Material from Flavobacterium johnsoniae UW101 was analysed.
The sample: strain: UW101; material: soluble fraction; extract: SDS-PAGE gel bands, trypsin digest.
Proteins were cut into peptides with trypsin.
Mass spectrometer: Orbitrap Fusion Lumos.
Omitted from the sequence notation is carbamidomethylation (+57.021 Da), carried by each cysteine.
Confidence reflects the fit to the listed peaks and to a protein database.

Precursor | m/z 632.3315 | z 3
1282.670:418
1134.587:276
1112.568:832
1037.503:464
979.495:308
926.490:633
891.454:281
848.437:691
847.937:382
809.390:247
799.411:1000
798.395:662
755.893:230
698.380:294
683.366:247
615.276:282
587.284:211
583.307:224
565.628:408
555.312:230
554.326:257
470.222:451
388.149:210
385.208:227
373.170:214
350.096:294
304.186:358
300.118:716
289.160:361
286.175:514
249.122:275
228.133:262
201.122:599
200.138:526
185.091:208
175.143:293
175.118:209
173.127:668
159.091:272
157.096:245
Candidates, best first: no peptide assigned